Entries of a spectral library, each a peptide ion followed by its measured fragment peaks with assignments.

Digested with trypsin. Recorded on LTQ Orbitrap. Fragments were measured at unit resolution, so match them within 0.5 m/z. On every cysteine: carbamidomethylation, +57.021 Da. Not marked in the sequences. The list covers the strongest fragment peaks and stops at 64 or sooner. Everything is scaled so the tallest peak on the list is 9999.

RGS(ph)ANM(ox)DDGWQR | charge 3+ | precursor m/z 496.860
```text
• 485.3:9999
• 617.7:2024 (y11-H3PO4²⁺)
• 357.2:1550 (b6²⁺)
• 618.4:1261
• 569.7:1214
• 479.6:1153
• 566.2:1098 (b5)
• 303.3:1072 (y2)
• 546.4:1070 (y4)
• 308.2:1017 (b6-H3PO4²⁺)
• 600.0:1010
• 423.2:934 (b8-H3PO4²⁺)
• 175.2:826 (y1)
• 658.1:747
• 776.4:700 (y6)
• 661.4:694 (y5)
• 365.7:643 (b7-H3PO4²⁺)
• 593.8:593
• 629.0:590
• 584.7:573
• 649.3:534
• 582.6:533
• 488.9:525
• 214.1:518 (b2)
• 713.3:516 (b6)
• 406.2:507
• 777.4:506
• 547.4:443 (y4 M+1)
• 349.1:442
• 520.6:439
• 424.0:437
• 568.5:427
• 758.2:427
• 437.6:391
• 357.8:382
• 609.4:377
• 585.4:373
• 591.0:368
• 425.1:362
• 536.4:343
• 379.9:342
• 570.5:335
• 440.8:321
• 576.5:314
• 382.7:313
• 579.9:304
• 388.7:300 (y6²⁺)
• 555.4:299
• 350.4:295
• 431.6:290
• 579.2:287
• 600.8:283
• 489.5:281
• 535.8:275
• 331.5:265
• 486.2:263
• 325.2:258
• 430.9:253
• 571.8:251
• 273.8:243
• 544.8:231 (b10-H3PO4²⁺)
• 580.5:229
• 432.4:226
• 545.7:222
```
Confidence: 99%

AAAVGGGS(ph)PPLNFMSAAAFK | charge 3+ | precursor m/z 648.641
```text
• 955.7:9999
• 816.5:5551 (y16²⁺)
• 478.4:3715
• 629.7:3381
• 630.8:3054
• 725.7:2627
• 836.2:2433
• 594.4:2262 (y6)
• 339.9:2145
• 370.1:2040 (b5)
• 907.4:1992
• 640.1:1888
• 872.5:1822 (y8)
• 958.4:1804 (b11)
• 1065.4:1716
• 436.8:1667 (y8²⁺)
• 825.9:1664 (b18²⁺)
• 1073.7:1531
• 879.2:1526
• 632.4:1515
• 817.3:1505
• 1072.7:1460 (b12)
• 633.9:1456
• 627.4:1450
• 719.8:1427
• 429.7:1385
• 857.4:1372
• 294.2:1371 (y2)
• 747.0:1367
• 726.3:1366
• 342.2:1354
• 710.5:1351 (y14-H3PO4²⁺ or b15-H2O²⁺)
• 446.4:1291
• 1219.6:1283 (b13)
• 676.3:1273
• 535.2:1236
• 807.7:1233
• 578.7:1223
• 498.7:1216
• 537.2:1206 (b12²⁺)
• 507.5:1189 (y5)
• 798.5:1185
• 752.2:1172
• 739.1:1147 (y15-H3PO4²⁺)
• 745.8:1094
• 736.2:1088
• 800.1:1028
• 699.5:1017
• 1072.0:948
• 1122.9:936
• 213.9:932
• 908.4:925
• 772.0:925
• 670.8:922
• 956.9:916
• 285.2:911
• 781.5:892
• 856.4:883
• 371.3:875
• 680.0:867
• 667.3:831
• 508.4:826
• 491.4:822
• 493.7:821
```
Confidence: 99%

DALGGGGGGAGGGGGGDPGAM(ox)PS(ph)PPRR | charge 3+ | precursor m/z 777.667
```text
• 581.3:9999 (y10²⁺)
• 671.4:9740
• 715.8:8612 (y25³⁺)
• 1016.5:7201 (y24²⁺)
• 1017.1:5688
• 988.0:4851 (y23²⁺)
• 622.5:3789
• 810.1:3518 (y17²⁺)
• 765.9:3125
• 931.5:2900
• 1170.4:2827 (b17)
• 704.2:2632
• 874.2:2617 (y19²⁺)
• 532.4:2614
• 707.0:2359
• 759.7:2308
• 959.5:2297 (y22²⁺)
• 821.2:1843
• 582.2:1806
• 1162.6:1797
• 845.4:1680 (y18²⁺)
• 1395.7:1640 (b20)
• 395.4:1623 (y6²⁺)
• 892.4:1606
• 712.9:1551
• 1161.6:1529 (y10)
• 988.7:1438
• 642.2:1418 (b9)
• 756.1:1402
• 346.5:1382
• 709.7:1361
• 525.5:1267 (y4)
• 1153.4:1229
• 1022.2:1227
• 668.2:1222
• 578.4:1204
• 1004.6:1203
• 663.7:1190
• 639.4:1181
• 664.4:1177
• 619.4:1121
• 1542.9:1111
• 638.7:1110
• 882.2:1106
• 769.0:1105
• 838.8:1104
• 666.0:1078
• 650.8:1053
• 670.5:1021
• 967.8:1000
• 1073.8:897
• 470.5:893
• 768.3:893
• 661.3:890
• 879.1:889
• 706.3:870
• 1073.2:863 (y25²⁺)
• 1165.6:857
• 781.9:817
• 952.1:812 (b25-H3PO4²⁺ or b24²⁺)
• 894.3:810
• 814.1:797
• 625.9:748
• 936.4:745 (y7)
```
Confidence: 95%

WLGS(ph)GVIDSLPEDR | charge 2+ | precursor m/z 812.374
```text
• 944.5:9999 (y8)
• 516.2:9628 (y4)
• 1010.6:7743 (b10-H3PO4)
• 941.1:6513
• 1226.6:5912 (y12-H3PO4)
• 695.6:4902 (b7-H3PO4)
• 852.4:4843
• 831.4:4531 (y7)
• 803.4:4250 (precursor-H2O²⁺)
• 914.0:4121
• 908.6:3510 (b8)
• 945.5:3335 (y8 M+1)
• 357.1:3254 (b3)
• 629.5:3125 (y5)
• 940.4:3051
• 1130.0:3025
• 857.4:2929
• 975.6:2632
• 1090.8:2632
• 1003.8:2607
• 1108.1:2422
• 755.0:2357
• 1039.0:2353
• 1110.6:2335
• 751.2:2206
• 749.2:2180
• 992.7:2176
• 523.6:2108
• 1134.0:2108
• 892.7:2070
• 962.5:2055
• 802.8:2049
• 909.5:1965 (b8 M+1)
• 1449.8:1941 (b13)
• 1236.9:1932
• 894.3:1870
• 1014.7:1805
• 1011.2:1774
• 891.8:1756
• 754.0:1753
• 1124.5:1732
• 582.4:1714 (b6-H3PO4)
• 1149.7:1633
• 614.0:1628 (y12-H3PO4²⁺)
• 1073.4:1507
• 574.7:1499
• 793.3:1488 (b7)
• 1069.7:1372
• 745.9:1366
• 419.5:1319
• 1227.6:1315 (y12-H3PO4 M+1)
• 974.4:1280
• 638.8:1276
• 222.1:1273
• 541.4:1263
• 549.3:1255
• 630.4:1241 (y5 M+1)
• 566.6:1194
• 598.0:1157
• 1116.4:1142
• 897.6:1124 (b9-H3PO4)
• 1324.9:1114
• 604.1:1096
• 841.1:1081
```
Confidence: 99%

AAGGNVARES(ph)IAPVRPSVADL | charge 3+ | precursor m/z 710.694
```text
• 1000.2:9999 (b20²⁺)
• 953.6:8124 (y9)
• 942.8:6972 (b19²⁺)
• 589.3:5746 (b12²⁺)
• 540.2:4638 (b12-H3PO4²⁺)
• 765.6:4526 (b15²⁺)
• 477.3:4357 (y9²⁺)
• 701.1:3877
• 907.1:3349 (b18²⁺)
• 994.7:3020 (y19²⁺)
• 822.3:2903
• 1177.6:2707 (b12)
• 951.3:1618 (b20-H3PO4²⁺)
• 893.6:1557 (b19-H3PO4²⁺)
• 504.8:1543
• 954.6:1499 (y9 M+1)
• 757.5:1472 (y7)
• 553.9:1462 (b11²⁺)
• 540.9:1256
• 741.3:1212
• 580.2:1110
• 595.7:1097
• 601.3:1058 (y6)
• 795.6:1055 (y14²⁺)
• 699.0:992
• 634.6:959
• 716.6:951 (b15-H3PO4²⁺)
• 1024.5:931 (y10)
• 898.0:912 (b18-H2O²⁺)
• 596.5:903
• 742.3:891
• 574.3:870
• 512.8:863 (y10²⁺)
• 546.2:856
• 867.3:845
• 858.6:842
• 531.3:821
• 411.6:814
• 644.0:789
• 618.2:773
• 468.4:759
• 1008.6:743 (b11-H3PO4)
• 831.0:734 (y15²⁺)
• 991.6:709
• 937.5:706 (y17²⁺)
• 619.6:684
• 840.5:672
• 547.3:636
• 740.4:625
• 928.7:614
• 447.3:603
• 874.2:597
• 748.0:586
• 650.4:575
• 895.7:575
• 938.4:558
• 1106.6:554 (b11)
• 778.0:550
• 439.9:545
• 583.3:545 (y6-H2O)
• 604.8:545
• 590.3:536
• 1030.2:525 (y20²⁺)
• 526.7:522
```
Confidence: 99%